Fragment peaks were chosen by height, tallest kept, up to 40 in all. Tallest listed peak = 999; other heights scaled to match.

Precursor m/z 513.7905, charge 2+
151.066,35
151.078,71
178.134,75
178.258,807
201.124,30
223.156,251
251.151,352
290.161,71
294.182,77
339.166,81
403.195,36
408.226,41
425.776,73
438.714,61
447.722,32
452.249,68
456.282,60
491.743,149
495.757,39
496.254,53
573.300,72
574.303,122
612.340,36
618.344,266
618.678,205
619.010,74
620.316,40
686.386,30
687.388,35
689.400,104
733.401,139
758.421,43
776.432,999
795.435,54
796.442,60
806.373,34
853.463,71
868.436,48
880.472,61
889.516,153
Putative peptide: HISPNAIFK, secure, 99%
Formula: C48H75N13O12; Error: +0.6 ppm; Share of listed intensity explained: 44%; Backbone bonds with an ion: 6 of 8; Source protein: Transcription factor SOX-9 (SOX9, P48436); Protein positions: 197-205; Species: Homo sapiens; Neutral mass: 1025.566 Da
Assignments:
y2 +FK 294.18
y6 689.40
y7 +S 776.43
y8 +I 889.52
b2 +HI 251.15
b6 620.32
b7 +I 733.40
b8 +F 880.47
y7-H2O 758.42
a2 223.16
int(IS) 201.12

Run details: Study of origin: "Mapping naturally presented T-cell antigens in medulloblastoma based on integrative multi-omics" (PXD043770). Organism of origin: Homo sapiens. Experimental condition: material: brain tumor tissue; clinical group: medulloblastoma; extract: HLA class I immunoprecipitation (W6/32). No protease step here; the peptides were measured undigested. Instrument: Orbitrap Fusion Lumos (fragmentation by CID).